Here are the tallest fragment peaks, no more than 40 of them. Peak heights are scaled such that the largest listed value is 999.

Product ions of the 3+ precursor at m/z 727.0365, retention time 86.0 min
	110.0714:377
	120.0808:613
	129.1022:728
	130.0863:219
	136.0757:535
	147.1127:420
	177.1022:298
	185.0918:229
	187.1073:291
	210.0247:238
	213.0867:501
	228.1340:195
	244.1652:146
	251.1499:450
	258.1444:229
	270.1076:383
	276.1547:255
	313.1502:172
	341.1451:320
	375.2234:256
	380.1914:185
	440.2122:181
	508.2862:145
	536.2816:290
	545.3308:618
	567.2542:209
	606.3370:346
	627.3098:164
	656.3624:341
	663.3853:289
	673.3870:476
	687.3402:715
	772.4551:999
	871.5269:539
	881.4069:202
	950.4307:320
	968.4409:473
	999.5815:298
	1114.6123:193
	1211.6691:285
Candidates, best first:
1) LHEGVGSGSGSPDGAVVQGLVEK | firm
Chemical formula: C92H151N27O34; Theoretical neutral mass: 2178.0917 Da; Error: -1.8 ppm; Bonds covered: 14 of 22; Protein match: Laminin subunit gamma-2 (LAMC2, Q13753); Species: Homo sapiens; Observed mass: 2178.088 Da
Peak assignments:
* 110.0714 = imm. H
* 129.1022 = y1-H2O
* 130.0863 = y1-NH3
* 147.1127 = y1
* 185.0918 = int. SP
* 213.0867 = int. PD
* 228.1340 = int. VQ
* 251.1499 = b2
* 258.1444 = y2-H2O
* 270.1076 = int. PDG
* 276.1547 = y2
* 341.1451 = int. PDGA
* 375.2234 = y3
* 380.1914 = b3
* 440.2122 = int. PDGAV
* 508.2862 = a5
* 536.2816 = b5
* 545.3308 = y5
* 606.3370 = y12++
* 656.3624 = y6-NH3
* 673.3870 = y6
* 772.4551 = y7
* 871.5269 = y8
* 881.4069 = b10
* 950.4307 = b11-H2O
* 968.4409 = b11
* 999.5815 = y10
* 1114.6123 = y11
* 1211.6691 = y12

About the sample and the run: Taxonomy: Homo sapiens. Fragmentation method: HCD.